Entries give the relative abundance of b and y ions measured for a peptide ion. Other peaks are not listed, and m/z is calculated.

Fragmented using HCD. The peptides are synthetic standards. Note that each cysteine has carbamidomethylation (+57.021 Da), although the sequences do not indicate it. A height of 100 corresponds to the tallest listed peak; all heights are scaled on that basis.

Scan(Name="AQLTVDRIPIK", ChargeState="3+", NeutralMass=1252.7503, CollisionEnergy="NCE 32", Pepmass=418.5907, ms2=[(147.11, 100, "y1"), (200.10, 96, "b2"), (260.20, 13, "y2"), (313.19, 4, "b3"), (313.72, 10, "y5 2+"), (357.25, 45, "y3"), (371.23, 6, "y6 2+"), (420.77, 26, "y7 2+"), (470.33, 5, "y4"), (471.29, 59, "y8 2+"), (527.83, 43, "y9 2+"), (626.43, 20, "y5"), (741.46, 49, "y6"), (840.53, 61, "y7"), (941.58, 44, "y8"), (1054.66, 1, "y9")])

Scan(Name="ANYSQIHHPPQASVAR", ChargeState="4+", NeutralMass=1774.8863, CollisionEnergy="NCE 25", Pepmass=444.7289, ms2=[(175.12, 4, "y1"), (186.09, 24, "b2"), (216.63, 2, "y4 2+"), (246.16, 15, "y2"), (345.22, 15, "y3"), (349.15, 1, "b3"), (364.71, 5, "y7 2+"), (413.23, 58, "y8 2+"), (425.21, 1, "b11 3+"), (432.26, 23, "y4"), (447.58, 5, "y12 3+"), (476.23, 1, "b8 2+"), (476.59, 39, "y13 3+"), (481.76, 16, "y9 2+"), (503.29, 22, "y5"), (530.94, 100, "y14 3+"), (534.60, 4, "b15 3+"), (550.29, 24, "y10 2+"), (568.96, 48, "y15 3+"), (573.28, 6, "b10 2+"), (606.83, 17, "y11 2+"), (631.35, 4, "y6"), (637.31, 5, "b11 2+"), (670.86, 12, "y12 2+"), (672.83, 3, "b12 2+"), (714.38, 34, "y13 2+"), (728.40, 4, "y7"), (801.39, 3, "b15 2+"), (825.46, 21, "y8"), (962.52, 3, "y9")])

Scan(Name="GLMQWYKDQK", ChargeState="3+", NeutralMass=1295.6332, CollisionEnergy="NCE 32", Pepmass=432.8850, ms2=[(147.11, 26, "y1"), (171.11, 36, "b2"), (275.17, 46, "y2"), (341.18, 4, "y5 2+"), (390.20, 31, "y3"), (434.22, 13, "y6 2+"), (498.25, 14, "y7 2+"), (518.29, 32, "y4"), (563.77, 38, "y8 2+"), (681.36, 51, "y5"), (867.44, 100, "y6"), (995.49, 6, "y7")])

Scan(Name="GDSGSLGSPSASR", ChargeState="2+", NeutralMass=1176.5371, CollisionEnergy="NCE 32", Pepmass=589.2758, ms2=[(173.06, 7, "b2"), (175.12, 8, "y1"), (260.09, 5, "b3"), (317.11, 3, "b4"), (404.14, 8, "b5"), (420.22, 2, "y4"), (517.27, 40, "y5"), (604.30, 23, "y6"), (661.33, 100, "y7"), (774.41, 31, "y8"), (861.44, 15, "y9"), (918.46, 8, "y10"), (1005.50, 4, "y11")])

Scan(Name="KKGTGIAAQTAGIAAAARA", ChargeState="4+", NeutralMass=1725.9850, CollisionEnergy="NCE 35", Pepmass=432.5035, ms2=[(129.10, 17, "b2 2+"), (194.62, 2, "y4 2+"), (230.14, 4, "y5 2+"), (243.15, 1, "b8 3+"), (246.16, 7, "y2"), (257.20, 3, "b2"), (265.66, 3, "y6 2+"), (285.84, 1, "b9 3+"), (293.19, 1, "b6 2+"), (314.22, 1, "b3"), (317.19, 31, "y3"), (319.52, 1, "b10 3+"), (328.71, 2, "b7 2+"), (343.20, 1, "b11 3+"), (364.23, 6, "b8 2+"), (388.23, 83, "y4"), (415.27, 1, "b4"), (428.26, 13, "b9 2+"), (447.26, 1, "b15 3+"), (459.27, 96, "y5"), (472.29, 4, "b5"), (478.78, 15, "b10 2+"), (514.30, 5, "b11 2+"), (530.30, 100, "y6"), (542.81, 22, "b12 2+"), (585.37, 11, "b6"), (599.35, 6, "b13 2+"), (634.87, 2, "b14 2+"), (643.39, 6, "y7"), (656.41, 8, "b7"), (700.41, 23, "y8"), (727.45, 7, "b8"), (771.45, 3, "y9"), (855.50, 5, "b9"), (872.49, 2, "y10"), (956.55, 2, "b10"), (1084.61, 6, "b12")])

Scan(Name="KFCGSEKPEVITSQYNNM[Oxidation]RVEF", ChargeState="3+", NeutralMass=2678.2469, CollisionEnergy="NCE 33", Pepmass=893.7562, ms2=[(166.09, 26, "y1"), (276.17, 50, "b2"), (295.13, 6, "y2"), (436.20, 36, "b3"), (463.21, 3, "y7 2+"), (467.73, 9, "b8 2+"), (493.22, 13, "b4"), (532.25, 62, "b9 2+"), (544.75, 4, "y8 2+"), (550.30, 30, "y4"), (580.25, 20, "b5"), (581.78, 100, "b10 2+"), (608.77, 3, "y9 2+"), (638.32, 40, "b11 2+"), (688.85, 18, "b12 2+"), (697.33, 22, "y5"), (709.30, 75, "b6"), (732.36, 20, "b13 2+"), (796.39, 15, "b14 2+"), (811.38, 31, "y6"), (837.39, 98, "b7"), (877.92, 8, "b15 2+"), (925.42, 63, "y7"), (934.45, 4, "b8"), (1063.49, 18, "b9"), (1065.49, 4, "b18 2+"), (1088.48, 59, "y8"), (1162.56, 30, "b10"), (1202.55, 8, "y20 2+"), (1216.54, 21, "y9"), (1275.64, 14, "b11"), (1303.57, 30, "y10"), (1404.62, 22, "y11")])

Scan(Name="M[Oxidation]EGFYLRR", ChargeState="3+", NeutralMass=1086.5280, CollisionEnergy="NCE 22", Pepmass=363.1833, ms2=[(166.11, 2, "y2 2+"), (175.12, 6, "y1"), (222.66, 28, "y3 2+"), (277.09, 4, "b2"), (304.19, 28, "y4 2+"), (331.22, 1, "y2"), (334.11, 1, "b3"), (377.72, 10, "y5 2+"), (406.23, 100, "y6 2+"), (444.30, 1, "y3"), (470.75, 51, "y7 2+"), (607.37, 1, "y4")])

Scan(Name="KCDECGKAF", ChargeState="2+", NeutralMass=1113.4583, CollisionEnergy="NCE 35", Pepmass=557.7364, ms2=[(166.09, 59, "y1"), (237.12, 44, "y2"), (289.13, 15, "b2"), (365.22, 10, "y3"), (404.16, 14, "b3"), (422.24, 8, "y4"), (439.68, 13, "b7 2+"), (475.20, 100, "b8 2+"), (533.20, 11, "b4"), (582.27, 7, "y5"), (693.23, 15, "b5"), (711.31, 9, "y6"), (750.25, 49, "b6"), (826.34, 21, "y7"), (878.35, 44, "b7"), (986.37, 27, "y8")])

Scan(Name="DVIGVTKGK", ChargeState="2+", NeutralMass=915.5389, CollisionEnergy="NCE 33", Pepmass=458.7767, ms2=[(147.11, 2, "y1"), (204.13, 7, "y2"), (215.10, 42, "b2"), (266.68, 1, "y5 2+"), (295.19, 2, "y6 2+"), (328.19, 3, "b3"), (332.23, 14, "y3"), (351.73, 15, "y7 2+"), (357.21, 1, "b7 2+"), (385.21, 5, "b4"), (401.26, 1, "y8 2+"), (433.28, 24, "y4"), (484.28, 1, "b5"), (532.35, 12, "y5"), (589.37, 100, "y6"), (702.45, 55, "y7")])

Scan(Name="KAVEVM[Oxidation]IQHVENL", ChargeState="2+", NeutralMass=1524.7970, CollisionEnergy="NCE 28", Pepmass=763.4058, ms2=[(132.10, 3, "y1"), (200.14, 18, "b2"), (246.14, 21, "y2"), (299.21, 26, "b3"), (375.19, 14, "y3"), (428.25, 15, "b4"), (474.26, 6, "y4"), (526.78, 94, "b9 2+"), (576.32, 56, "b10 2+"), (611.31, 31, "y5"), (640.84, 100, "b11 2+"), (674.35, 10, "b6"), (697.86, 84, "b12 2+"), (739.37, 10, "y6"), (787.44, 18, "b7"), (852.46, 10, "y7"), (915.50, 34, "b8"), (999.49, 16, "y8"), (1052.56, 20, "b9"), (1098.56, 12, "y9"), (1151.62, 17, "b10"), (1227.60, 11, "y10"), (1280.67, 5, "b11"), (1326.67, 7, "y11"), (1397.71, 4, "y12")])

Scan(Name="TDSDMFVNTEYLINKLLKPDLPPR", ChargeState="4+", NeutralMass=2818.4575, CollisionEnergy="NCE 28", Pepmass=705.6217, ms2=[(217.08, 85, "b2"), (304.11, 13, "b3"), (347.70, 18, "y6 2+"), (369.22, 10, "y3"), (411.75, 7, "y7 2+"), (419.14, 23, "b4"), (482.31, 23, "y4"), (524.83, 8, "y9 2+"), (550.18, 12, "b5"), (560.68, 6, "y14 3+"), (637.38, 5, "y16 3+"), (645.90, 6, "y11 2+"), (675.39, 40, "y17 3+"), (694.39, 32, "y6"), (697.25, 8, "b6"), (702.44, 19, "y12 2+"), (708.41, 60, "y18 3+"), (757.44, 76, "y19 3+"), (758.98, 15, "y13 2+"), (801.12, 39, "y20 3+"), (822.48, 10, "y7"), (839.46, 43, "y21 3+"), (840.51, 40, "y14 2+"), (868.47, 100, "y22 3+"), (905.04, 24, "y15 2+"), (906.81, 14, "y23 3+"), (955.56, 21, "y16 2+"), (1012.58, 50, "y17 2+"), (1062.11, 32, "y18 2+"), (1135.65, 11, "y19 2+")])